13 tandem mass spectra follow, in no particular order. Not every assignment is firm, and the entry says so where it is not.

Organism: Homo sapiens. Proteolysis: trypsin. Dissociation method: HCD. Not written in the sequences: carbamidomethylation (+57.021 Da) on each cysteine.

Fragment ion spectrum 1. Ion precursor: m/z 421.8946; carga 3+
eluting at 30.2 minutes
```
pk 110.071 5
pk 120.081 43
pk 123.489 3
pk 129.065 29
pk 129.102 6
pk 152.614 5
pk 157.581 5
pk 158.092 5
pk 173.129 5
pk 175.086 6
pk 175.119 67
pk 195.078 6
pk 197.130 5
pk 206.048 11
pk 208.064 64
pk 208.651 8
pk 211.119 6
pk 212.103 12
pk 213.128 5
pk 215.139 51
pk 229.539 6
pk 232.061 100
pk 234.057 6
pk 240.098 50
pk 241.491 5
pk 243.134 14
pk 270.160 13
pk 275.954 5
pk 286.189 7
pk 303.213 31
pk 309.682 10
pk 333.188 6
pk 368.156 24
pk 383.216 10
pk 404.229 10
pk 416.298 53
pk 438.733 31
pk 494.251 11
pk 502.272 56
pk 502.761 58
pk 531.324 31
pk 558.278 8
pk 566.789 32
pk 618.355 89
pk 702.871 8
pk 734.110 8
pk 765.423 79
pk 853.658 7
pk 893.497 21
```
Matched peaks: y5 (618.355) | y6 (765.423) | y1 (175.119) | y8-NH3^2+ (502.761) | y8-H2O^2+ (502.272) | y3 (416.298) | a2 (215.139) | imm(F) (120.081) | y9-H2O^2+ (566.789) | y7-NH3^2+ (438.733) | y4 (531.324) | y2 (303.213) | b2 (243.134) | y6^2+ (383.216) | y5^2+ (309.682) | y3^2+ (208.651) | y2-NH3 (286.189) | y1-NH3 (158.092)
Proposed sequence: IQ(+0.98)QQFSDLKR (very strong, 98%)
Elemental formula: C55H90N16O18 | Protein match: Pre-mRNA-processing factor 6 (PRPF6, O94906) | Taxon: Homo sapiens | Measured neutral mass: 1262.662 Da

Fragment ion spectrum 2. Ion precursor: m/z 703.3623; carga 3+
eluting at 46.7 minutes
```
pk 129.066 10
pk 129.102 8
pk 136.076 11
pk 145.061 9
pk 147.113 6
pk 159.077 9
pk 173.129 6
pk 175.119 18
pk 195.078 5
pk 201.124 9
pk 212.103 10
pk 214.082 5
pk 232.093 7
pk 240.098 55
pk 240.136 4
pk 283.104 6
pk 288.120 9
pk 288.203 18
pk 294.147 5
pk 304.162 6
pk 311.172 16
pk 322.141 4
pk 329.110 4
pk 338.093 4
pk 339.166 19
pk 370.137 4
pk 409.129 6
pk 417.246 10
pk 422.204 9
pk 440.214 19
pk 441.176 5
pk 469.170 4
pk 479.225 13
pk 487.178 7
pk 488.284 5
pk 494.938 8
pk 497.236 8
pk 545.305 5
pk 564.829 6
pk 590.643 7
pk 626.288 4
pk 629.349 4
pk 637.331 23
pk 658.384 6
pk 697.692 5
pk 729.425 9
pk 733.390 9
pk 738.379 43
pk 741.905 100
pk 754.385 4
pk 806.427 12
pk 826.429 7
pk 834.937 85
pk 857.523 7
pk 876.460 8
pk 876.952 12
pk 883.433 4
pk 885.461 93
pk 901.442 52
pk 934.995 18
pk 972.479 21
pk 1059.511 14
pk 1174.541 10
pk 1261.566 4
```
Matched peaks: y12^2+ (741.905) | y15^2+ (885.461) | y14^2+ (834.937) | b2 (240.098) | b3 (339.166) | b4 (440.214) | y1 (175.119) | y16^2+ (934.995) | y2 (288.203) | a3 (311.172) | b5-H2O (479.225) | y13^2+ (806.427) | y15-NH3^2+ (876.952) | y3 (417.246) | a2 (212.103) | int. VT (201.124) | y12-NH3^2+ (733.390) | y6 (729.425) | int. TGE (288.120) | b4-H2O (422.204) | int. TG (159.077) | b5 (497.236) | y15-H2O^2+ (876.460) | y7 (857.523) | y14-NH3^2+ (826.429) | y15^3+ (590.643) | int. VT-CO (173.129) | y9^2+ (564.829) | y5 (658.384) | y4 (545.305) | prec-NH3^3+ (697.692) | int. PQERDK (754.385) | y10^2+ (629.349) | b3-NH3 (322.141) | int. PQERD (626.288)
Proposed sequence: (-17.03)-QQVTGEPQERDKALQELR (very strong, 99%)
Elemental formula: C88H146N28O32 | Protein match: Alpha-hemoglobin-stabilizing protein (AHSP, Q9NZD4) | Taxon: Homo sapiens | Measured neutral mass: 2107.065 Da

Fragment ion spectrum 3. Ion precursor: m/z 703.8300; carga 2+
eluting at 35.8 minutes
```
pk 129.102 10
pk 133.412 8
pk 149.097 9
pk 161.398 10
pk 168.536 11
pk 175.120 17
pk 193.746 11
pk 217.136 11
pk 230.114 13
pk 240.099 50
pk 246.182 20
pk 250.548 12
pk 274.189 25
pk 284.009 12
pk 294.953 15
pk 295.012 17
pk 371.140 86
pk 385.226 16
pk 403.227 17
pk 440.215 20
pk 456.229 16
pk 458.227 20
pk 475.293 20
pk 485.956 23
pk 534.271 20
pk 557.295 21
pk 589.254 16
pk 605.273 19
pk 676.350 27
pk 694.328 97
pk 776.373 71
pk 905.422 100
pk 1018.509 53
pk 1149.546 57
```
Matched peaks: y7 (905.422) | prec-H2O^2+ (694.328) | b3-NH3 (371.140) | y6 (776.373) | y9 (1149.546) | y8 (1018.509) | b2-NH3 (240.099) | y2 (274.189) | y4 (534.271) | y3 (403.227) | y1 (175.120) | y3-H2O (385.226)
Proposed sequence: QQMLENQMEVR isolated at M+1 (weak, 50%); or Q(+0.98)QMLENQMEVR (very weak, 35%); or QQ(+0.98)MLENQMEVR (very weak, 5%)
Protein match: Spectrin beta chain, non-erythrocytic 1 (SPTBN1, Q01082) | Taxon: Homo sapiens | Measured neutral mass: 1405.645 Da (M+1 peak)

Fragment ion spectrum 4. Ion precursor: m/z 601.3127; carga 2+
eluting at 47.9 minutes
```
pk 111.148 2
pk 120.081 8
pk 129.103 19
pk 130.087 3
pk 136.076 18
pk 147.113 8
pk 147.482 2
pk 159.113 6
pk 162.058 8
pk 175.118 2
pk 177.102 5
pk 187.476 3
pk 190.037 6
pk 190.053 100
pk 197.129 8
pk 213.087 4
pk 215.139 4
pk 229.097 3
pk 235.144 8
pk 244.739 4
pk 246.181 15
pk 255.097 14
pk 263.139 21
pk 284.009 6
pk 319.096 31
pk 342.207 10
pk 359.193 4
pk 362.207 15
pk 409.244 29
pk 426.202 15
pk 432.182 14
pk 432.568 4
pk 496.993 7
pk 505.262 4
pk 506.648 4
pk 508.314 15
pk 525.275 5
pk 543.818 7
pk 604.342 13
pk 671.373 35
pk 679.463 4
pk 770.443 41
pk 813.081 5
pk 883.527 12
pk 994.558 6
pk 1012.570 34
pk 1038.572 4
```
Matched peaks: b1 (190.053) | y6 (770.443) | y5 (671.373) | y8 (1012.570) | b2 (319.096) | y3 (409.244) | int. VY (263.139) | y1-H2O (129.103) | imm(Y) (136.076) | y2 (246.181) | int. VYV (362.207) | int. YVY (426.202) | y4 (508.314) | b3 (432.182) | b2-CH4SO (255.097) | y7 (883.527) | y1 (147.113) | a1 (162.058) | int. VY-CO (235.144) | y8-H2O (994.558) | int. VYVY (525.275) | int. EIVY (505.262) | y1-NH3 (130.087)
Proposed sequence: (+42.01)-M(+15.99)EIVYVYVK (very strong, 99%)
Elemental formula: C57H88N10O16S | Protein match: Dynein axonemal intermediate chain 2 (DNAI2, Q9GZS0) | Taxon: Homo sapiens | Measured neutral mass: 1200.611 Da

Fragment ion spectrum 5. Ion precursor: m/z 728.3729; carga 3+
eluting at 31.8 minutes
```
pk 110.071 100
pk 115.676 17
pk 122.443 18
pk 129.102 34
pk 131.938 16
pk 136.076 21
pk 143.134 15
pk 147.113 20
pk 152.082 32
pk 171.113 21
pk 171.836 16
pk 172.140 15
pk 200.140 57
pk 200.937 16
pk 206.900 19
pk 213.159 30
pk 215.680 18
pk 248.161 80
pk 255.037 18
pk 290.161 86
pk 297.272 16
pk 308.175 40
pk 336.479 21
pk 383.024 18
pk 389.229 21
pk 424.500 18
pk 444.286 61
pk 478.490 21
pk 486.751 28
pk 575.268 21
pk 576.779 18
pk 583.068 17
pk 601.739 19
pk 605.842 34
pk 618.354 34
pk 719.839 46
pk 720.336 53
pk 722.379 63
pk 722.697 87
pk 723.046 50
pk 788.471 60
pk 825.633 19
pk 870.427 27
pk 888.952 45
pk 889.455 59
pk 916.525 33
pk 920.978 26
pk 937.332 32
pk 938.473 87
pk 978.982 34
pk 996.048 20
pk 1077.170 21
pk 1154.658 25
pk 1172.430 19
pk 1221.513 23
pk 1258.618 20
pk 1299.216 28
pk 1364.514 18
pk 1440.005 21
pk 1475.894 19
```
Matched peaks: imm(H) (110.071) | y17^2+ (938.473) | prec-NH3^3+ (722.697) | b2-H2O (290.161) | y2 (248.161) | prec-H2O^3+ (722.379) | y4 (444.286) | y8 (788.471) | y16^2+ iso1 (889.455) | y16^2+ (888.952) | b2 (308.175) | y6 (618.354) | y1-H2O (129.102) | y9 (916.525) | a1 (152.082) | b15^2+ (870.427) | imm(Y) (136.076) | b3-H2O (389.229) | int. GL (171.113) | y1 (147.113)
Proposed sequence: (+42.01)-HKVYACEVTHQGLSSPVTK (strong, 90%)
Elemental formula: C95H151N27O30S | Measured neutral mass: 2182.097 Da

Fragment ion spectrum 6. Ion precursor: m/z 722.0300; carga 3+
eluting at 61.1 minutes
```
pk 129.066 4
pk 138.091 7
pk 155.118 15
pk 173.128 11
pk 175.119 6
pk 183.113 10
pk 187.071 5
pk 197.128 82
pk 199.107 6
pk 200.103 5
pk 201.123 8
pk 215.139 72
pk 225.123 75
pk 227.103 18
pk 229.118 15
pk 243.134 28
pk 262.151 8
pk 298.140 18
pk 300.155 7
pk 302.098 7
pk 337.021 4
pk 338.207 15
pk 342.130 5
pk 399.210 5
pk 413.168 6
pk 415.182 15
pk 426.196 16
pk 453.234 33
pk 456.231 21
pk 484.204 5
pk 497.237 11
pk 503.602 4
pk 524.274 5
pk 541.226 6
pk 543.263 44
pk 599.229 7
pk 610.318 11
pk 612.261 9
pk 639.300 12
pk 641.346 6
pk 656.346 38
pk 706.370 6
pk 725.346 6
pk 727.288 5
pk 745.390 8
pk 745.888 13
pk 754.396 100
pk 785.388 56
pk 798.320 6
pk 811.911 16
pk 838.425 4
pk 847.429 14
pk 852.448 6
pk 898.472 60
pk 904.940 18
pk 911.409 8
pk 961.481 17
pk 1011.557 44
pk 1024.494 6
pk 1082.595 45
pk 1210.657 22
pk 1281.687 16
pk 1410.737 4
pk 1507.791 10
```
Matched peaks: y14^2+ (754.396) | b2-H2O (225.123) | a2 (215.139) | y8 (898.472) | y7 (785.388) | y10 (1082.595) | y9 (1011.557) | y5 (543.263) | y6 (656.346) | b4-H2O (453.234) | b2 (243.134) | y11 (1210.657) | y4 (456.231) | int. PE (227.103) | y17^2+ (904.940) | int. PEA (298.140) | y18^2+ (961.481) | y15^2+ (811.911) | y12 (1281.687) | int. PEAQ (426.196) | int. LDAD (415.182) | b3-H2O (338.207) | int. LD (229.118) | y16^2+ (847.429) | y14-NH3^2+ (745.888) | b6-H2O (639.300) | int. IS-CO (173.128) | int. PEAQAL (610.318) | int. PEAQA (497.237) | y14 (1507.791) | int. IS-H2O (183.113) | y2 (262.151) | y14-H2O^2+ (745.390) | int. IS (201.123) | int. DAD (302.098) | int. LDA (300.155) | int. ADPE (413.168) | int. PE-CO (199.107) | y1 (175.119) | y12^2+ (641.346) | int. AQ (200.103) | y3 (399.210) | b5-H2O (524.274) | int. DPE (342.130) | int. DA (187.071) | y13 (1410.737) | y16-H2O^2+ (838.425)
Proposed sequence: (+42.01)-SILDADPEAQALLEISGHSR (strong, 90%)
Elemental formula: C92H150N26O34 | Protein match: MTOR-associated protein MEAK7 (MEAK7, Q6P9B6) | Taxon: Homo sapiens | Measured neutral mass: 2163.068 Da

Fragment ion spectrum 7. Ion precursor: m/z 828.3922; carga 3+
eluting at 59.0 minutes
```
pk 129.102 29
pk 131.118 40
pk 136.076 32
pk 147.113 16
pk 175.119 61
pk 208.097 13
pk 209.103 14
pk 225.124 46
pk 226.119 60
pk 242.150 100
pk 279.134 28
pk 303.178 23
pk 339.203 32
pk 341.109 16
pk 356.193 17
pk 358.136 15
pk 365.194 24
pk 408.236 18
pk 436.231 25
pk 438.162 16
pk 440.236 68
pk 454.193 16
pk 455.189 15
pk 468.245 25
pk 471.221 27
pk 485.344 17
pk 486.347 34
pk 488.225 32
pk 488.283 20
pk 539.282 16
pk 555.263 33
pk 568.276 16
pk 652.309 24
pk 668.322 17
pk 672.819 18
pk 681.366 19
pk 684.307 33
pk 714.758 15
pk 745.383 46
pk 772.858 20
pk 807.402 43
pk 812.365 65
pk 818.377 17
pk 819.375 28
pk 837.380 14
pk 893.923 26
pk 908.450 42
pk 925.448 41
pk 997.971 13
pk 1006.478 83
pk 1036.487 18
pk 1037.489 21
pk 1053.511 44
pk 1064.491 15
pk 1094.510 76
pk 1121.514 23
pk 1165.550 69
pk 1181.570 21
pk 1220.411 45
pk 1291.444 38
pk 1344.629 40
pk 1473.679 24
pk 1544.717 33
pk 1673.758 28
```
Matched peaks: b2 (242.150) | y16^2+ (1006.478) | y3 (440.236) | y6 (812.365) | y1 (175.119) | int. PQ (226.119) | b2-NH3 (225.124) | y8 (1053.511) | y7 (925.448) | y10 (1344.629) | y12 (1544.717) | y5 (684.307) | y4 (555.263) | int. PQL (339.203) | imm(Y) (136.076) | y13 (1673.758) | b4 (471.221) | y14^2+ (893.923) | int. PQLE (468.245) | y11 (1473.679) | y2 (303.178) | b10-NH3 (1121.514) | y8-NH3 iso1 (1037.489) | y9 (1181.570) | y12^2+ (772.858) | y8-NH3 (1036.487) | y10^2+ (672.819) | int. PQLEAE (668.322) | b3 (356.193) | b4-NH3 (454.193) | int. PQLEA (539.282) | b5 (568.276) | int. QNDP (455.189) | int. QND (358.136) | y13^2+ (837.380) | y16-NH3^2+ (997.971)
Proposed sequence: LQNDPQLEAEYQQLQEDHQR isolated at M+1 (strong, 90%)
Elemental formula: C104H160N32O39 | Protein match: Periplakin (PPL, O60437) | Taxon: Homo sapiens | Measured neutral mass: 2482.155 Da (M+1 peak)

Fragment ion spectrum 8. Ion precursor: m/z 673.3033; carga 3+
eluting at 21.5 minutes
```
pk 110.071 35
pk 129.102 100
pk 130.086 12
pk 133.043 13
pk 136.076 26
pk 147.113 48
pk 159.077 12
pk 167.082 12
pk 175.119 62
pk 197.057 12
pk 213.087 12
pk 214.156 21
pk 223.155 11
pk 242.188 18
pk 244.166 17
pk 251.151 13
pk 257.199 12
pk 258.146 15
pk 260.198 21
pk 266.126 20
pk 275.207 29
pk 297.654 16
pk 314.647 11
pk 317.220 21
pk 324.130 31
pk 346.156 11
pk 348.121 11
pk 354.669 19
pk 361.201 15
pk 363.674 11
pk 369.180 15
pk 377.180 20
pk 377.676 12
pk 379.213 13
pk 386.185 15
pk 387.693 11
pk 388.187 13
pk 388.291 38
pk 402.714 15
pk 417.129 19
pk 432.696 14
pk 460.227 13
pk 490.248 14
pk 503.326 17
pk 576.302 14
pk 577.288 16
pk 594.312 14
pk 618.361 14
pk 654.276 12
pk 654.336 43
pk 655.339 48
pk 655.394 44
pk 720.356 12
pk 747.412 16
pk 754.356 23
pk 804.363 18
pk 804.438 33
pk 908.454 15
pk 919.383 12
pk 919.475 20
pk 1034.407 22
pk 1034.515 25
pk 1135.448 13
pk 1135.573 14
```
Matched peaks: y1-H2O (129.102) | y1 (147.113) | y3 (388.291) | imm(H) (110.071) | y2 (275.207) | a2 (214.156) | int. DDGE (417.129) | y4 (503.326) | b5-NH3 (577.288) | b5^2+ (297.654) | y7^2+ (402.714) | b3-H2O (361.201) | b7-H2O^2+ (432.696) | b5 (594.312) | b4-NH3 (490.248) | y5 (618.361) | b5-H2O (576.302) | imm(C(cam)) (133.043) | b3 (379.213) | y8^2+ (460.227) | y1-NH3 (130.086) | b6^2+ (377.676) | y2-H2O (257.199)
Proposed sequence: QLHQSCQTDDGEDDLKK isolated at M+1 (strong, 90%)
Elemental formula: C80H129N25O34S | Protein match: COP9 signalosome complex subunit 2 (COPS2, P61201) | Taxon: Homo sapiens | Measured neutral mass: 2016.888 Da (M+1 peak)

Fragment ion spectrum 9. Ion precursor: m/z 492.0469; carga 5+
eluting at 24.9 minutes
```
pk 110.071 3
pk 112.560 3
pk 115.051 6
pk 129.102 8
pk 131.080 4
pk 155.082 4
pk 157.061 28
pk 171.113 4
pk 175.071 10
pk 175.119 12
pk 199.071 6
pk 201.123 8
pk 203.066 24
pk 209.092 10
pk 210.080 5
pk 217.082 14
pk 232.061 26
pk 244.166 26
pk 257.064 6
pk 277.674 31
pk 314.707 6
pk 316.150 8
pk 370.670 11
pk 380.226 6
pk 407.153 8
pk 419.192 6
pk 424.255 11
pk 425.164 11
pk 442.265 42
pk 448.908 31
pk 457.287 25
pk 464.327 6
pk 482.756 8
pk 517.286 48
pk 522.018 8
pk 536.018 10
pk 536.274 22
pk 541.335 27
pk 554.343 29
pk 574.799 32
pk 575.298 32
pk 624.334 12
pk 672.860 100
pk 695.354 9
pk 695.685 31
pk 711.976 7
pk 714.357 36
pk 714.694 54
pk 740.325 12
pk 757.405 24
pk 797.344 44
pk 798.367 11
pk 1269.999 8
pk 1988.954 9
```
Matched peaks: y12^2+ (672.860) | y20^3+ iso1 (714.694) | y9^2+ (517.286) | y20^3+ (714.357) | y10^2+ iso1 (575.298) | y10^2+ (574.799) | y12^3+ (448.908) | y5^2+ (277.674) | y5 (554.343) | y4 (457.287) | b2 (203.066) | y1 (175.119) | y11^2+ (624.334) | a2 (175.071) | y19^3+ (695.354) | b3 (316.150) | int. IG (171.113) | int. GP (155.082) | imm(H) (110.071)
Proposed sequence: SDIGPARDANDPVDDRHAPPGKR (strong, 90%)
Elemental formula: C101H162N36O36 | Protein match: Pre-mRNA-processing factor 6 (PRPF6, O94906) | Taxon: Homo sapiens | Measured neutral mass: 2455.198 Da

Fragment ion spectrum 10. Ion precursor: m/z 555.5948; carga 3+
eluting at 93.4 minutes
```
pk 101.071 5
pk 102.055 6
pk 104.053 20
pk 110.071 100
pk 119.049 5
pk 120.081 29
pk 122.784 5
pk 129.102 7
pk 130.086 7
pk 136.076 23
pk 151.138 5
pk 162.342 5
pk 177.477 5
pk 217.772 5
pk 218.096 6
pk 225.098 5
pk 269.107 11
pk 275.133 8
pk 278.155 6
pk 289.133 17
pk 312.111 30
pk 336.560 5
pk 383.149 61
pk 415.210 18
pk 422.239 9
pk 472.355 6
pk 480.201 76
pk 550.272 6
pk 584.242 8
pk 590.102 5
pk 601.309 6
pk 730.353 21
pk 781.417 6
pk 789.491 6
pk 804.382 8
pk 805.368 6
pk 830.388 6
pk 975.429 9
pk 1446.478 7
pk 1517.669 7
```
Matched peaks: imm(H) (110.071) | b4 (480.201) | b3 (383.149) | b2 (312.111) | y6 (730.353) | imm(M) (104.053) | y3 (415.210) | b5^2+ (289.133) | int. HM (269.107) | int. PPIN (422.239) | y8 (975.429) | b7 (804.382) | y1-NH3 (130.086) | y1-H2O (129.102) | y5 (601.309) | y2 (278.155) | imm(E) (102.055)
Proposed sequence: (+43.01)-MHAPPINMESVHMK (very strong, 99%)
Elemental formula: C70H113N21O20S3 | Protein match: Coatomer subunit delta (ARCN1, P48444) | Taxon: Homo sapiens | Measured neutral mass: 1663.763 Da

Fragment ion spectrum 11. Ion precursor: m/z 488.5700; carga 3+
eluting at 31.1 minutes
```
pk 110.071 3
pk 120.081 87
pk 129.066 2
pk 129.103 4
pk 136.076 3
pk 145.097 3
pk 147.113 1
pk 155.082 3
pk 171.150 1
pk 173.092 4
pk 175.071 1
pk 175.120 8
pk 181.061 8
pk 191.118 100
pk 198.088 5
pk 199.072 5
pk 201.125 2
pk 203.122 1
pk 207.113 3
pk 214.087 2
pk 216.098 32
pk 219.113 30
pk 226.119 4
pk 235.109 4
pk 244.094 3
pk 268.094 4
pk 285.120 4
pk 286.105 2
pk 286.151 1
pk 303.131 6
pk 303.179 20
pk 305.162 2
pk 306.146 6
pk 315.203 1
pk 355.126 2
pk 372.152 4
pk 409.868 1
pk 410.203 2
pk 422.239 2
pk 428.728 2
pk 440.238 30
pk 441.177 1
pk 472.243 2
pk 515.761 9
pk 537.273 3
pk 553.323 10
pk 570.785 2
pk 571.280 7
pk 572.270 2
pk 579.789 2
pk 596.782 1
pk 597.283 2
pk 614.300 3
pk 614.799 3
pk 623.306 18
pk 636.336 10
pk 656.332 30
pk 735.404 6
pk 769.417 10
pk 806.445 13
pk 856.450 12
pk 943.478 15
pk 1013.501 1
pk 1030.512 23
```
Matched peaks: a2 (191.118) | imm(F) (120.081) | int. SQ (216.098) | b2 (219.113) | y3 (440.238) | y2 (303.179) | y1 (175.120) | int. SQS (303.131) | b3 (306.146) | int. SQ-H2O (198.088) | int. SQS-H2O (285.120) | int. FS (235.109) | int. FS-CO (207.113) | imm(H) (110.071) | int. SL (201.125) | y2-NH3 (286.151) | int. SS (175.071)
Proposed sequence: AFSQSSSLTN(+0.98)HQR (very strong, 99%)
Elemental formula: C60H94N20O23 | Protein match: Zinc finger protein 879 (ZNF879, B4DU55) | Taxon: Homo sapiens | Measured neutral mass: 1462.688 Da

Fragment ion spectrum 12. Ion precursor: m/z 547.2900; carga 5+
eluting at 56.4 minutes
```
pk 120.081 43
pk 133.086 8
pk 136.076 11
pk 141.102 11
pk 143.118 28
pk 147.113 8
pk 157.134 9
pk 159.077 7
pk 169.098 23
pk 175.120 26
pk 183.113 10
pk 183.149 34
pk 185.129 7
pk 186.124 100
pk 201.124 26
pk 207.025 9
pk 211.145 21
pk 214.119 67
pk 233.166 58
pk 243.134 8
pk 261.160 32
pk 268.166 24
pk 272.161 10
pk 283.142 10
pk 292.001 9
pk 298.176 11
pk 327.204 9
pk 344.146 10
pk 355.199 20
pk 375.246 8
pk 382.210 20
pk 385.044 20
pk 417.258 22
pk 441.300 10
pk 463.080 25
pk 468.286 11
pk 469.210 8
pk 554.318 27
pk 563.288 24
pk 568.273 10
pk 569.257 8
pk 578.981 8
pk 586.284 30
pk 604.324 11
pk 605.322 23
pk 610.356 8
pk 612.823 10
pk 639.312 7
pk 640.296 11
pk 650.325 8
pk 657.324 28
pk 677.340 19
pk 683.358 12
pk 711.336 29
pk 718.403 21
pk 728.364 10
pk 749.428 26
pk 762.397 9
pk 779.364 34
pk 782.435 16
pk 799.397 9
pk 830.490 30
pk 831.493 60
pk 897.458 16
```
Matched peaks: a2 (186.124) | b2 (214.119) | b6 (586.284) | b8-NH3 (711.336) | b7 (657.324) | y5 (554.318) | y1 (175.120) | int. PLG (268.166) | y10^2+ (563.288) | y4 (417.258) | int. SPLG (355.199) | y12^2+ (677.340) | y8 (897.458) | y7 (782.435) | y6 (683.358) | int. LSP (298.176) | b7-NH3 (640.296) | int. EVD (344.146) | b6-H2O (568.273) | y11^2+ (612.823) | b8 (728.364) | int. ALS (272.161) | y14^2+ (762.397) | b9 (799.397) | int. AAAL (327.204) | b6-NH3 (569.257) | b5-H2O (469.210) | b7-H2O (639.312)
Proposed sequence: NVGESVAAALSPLGIEVDIDVEHGGKR (very strong, 99%)
Elemental formula: C117H194N34O41 | Protein match: Sequestosome-1 (SQSTM1, Q13501) | Taxon: Homo sapiens | Measured neutral mass: 2731.414 Da

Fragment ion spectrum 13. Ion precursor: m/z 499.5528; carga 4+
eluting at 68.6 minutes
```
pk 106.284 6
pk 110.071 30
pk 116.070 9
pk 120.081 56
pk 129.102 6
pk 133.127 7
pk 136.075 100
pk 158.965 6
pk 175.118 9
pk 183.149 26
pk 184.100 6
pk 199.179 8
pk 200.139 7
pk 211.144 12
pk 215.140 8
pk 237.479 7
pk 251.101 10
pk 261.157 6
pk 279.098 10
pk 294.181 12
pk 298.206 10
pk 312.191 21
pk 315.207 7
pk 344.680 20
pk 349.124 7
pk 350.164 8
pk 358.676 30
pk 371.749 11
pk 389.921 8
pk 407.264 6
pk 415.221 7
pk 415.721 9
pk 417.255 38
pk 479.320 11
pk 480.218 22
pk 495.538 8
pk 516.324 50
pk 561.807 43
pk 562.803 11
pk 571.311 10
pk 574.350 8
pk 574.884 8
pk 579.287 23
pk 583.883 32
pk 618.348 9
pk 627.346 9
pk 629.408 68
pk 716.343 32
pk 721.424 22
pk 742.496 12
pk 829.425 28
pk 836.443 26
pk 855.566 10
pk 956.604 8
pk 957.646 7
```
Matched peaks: y5 (629.408) | y4 (516.324) | b10-H2O^2+ (561.807) | y3 (417.255) | y10^2+ (583.883) | b6 (716.343) | imm(H) (110.071) | b6^2+ (358.676) | b7 (829.425) | int. LP-CO (183.149) | b5 (579.287) | b4 (480.218) | int. PLT (312.191) | y6 (742.496) | int. PLT-H2O (294.181) | int. LP (211.144) | y6^2+ (371.749) | y7 (855.566) | b11^2+ (627.346) | b11-H2O^2+ (618.348) | y1 (175.118) | int. LT (215.140) | b6-NH3^2+ (350.164) | y5^2+ (315.207) | b7^2+ (415.221) | b3-H2O (349.124)
Proposed sequence: DNHLVHLPLTLILVNKR (very strong, 99%)
Elemental formula: C91H155N27O23 | Protein match: Rho GTPase-activating protein 35 (ARHGAP35, Q9NRY4) | Taxon: Homo sapiens | Measured neutral mass: 1994.182 Da